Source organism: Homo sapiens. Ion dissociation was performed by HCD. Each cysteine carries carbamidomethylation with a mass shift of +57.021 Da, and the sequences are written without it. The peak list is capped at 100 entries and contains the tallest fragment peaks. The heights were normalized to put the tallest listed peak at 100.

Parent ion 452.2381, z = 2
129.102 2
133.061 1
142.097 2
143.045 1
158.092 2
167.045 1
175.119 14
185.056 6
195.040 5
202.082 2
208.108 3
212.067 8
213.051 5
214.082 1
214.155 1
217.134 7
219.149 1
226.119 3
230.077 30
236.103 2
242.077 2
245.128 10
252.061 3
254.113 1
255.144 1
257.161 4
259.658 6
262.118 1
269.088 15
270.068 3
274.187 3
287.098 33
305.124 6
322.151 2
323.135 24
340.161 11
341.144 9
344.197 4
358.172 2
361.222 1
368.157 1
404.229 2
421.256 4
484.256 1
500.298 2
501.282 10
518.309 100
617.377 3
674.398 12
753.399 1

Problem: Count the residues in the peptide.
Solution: 8 residues.

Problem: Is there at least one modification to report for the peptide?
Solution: None to report.

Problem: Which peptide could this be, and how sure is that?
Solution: DNGVPFVR (confidence 0.99)

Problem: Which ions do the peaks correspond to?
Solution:
* 175.119 = y1 +R
* 274.187 = y2 +V
* 421.256 = y3 +F
* 518.309 = y4 +P
* 259.658 = y4++
* 617.377 = y5 +V
* 674.398 = y6 +G
* 230.077 = b2 +DN
* 287.098 = b3 +G
* 158.092 = y1-NH3
* 257.161 = y2-NH3
* 404.229 = y3-NH3
* 500.298 = y4-H2O
* 501.282 = y4-NH3
* 212.067 = b2-H2O
* 213.051 = b2-NH3
* 269.088 = b3-H2O
* 368.157 = b4-H2O
* 202.082 = a2
* 217.134 = PF-CO internal
* 245.128 = PF internal
* 344.197 = VPF internal

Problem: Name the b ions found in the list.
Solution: b2 and b3.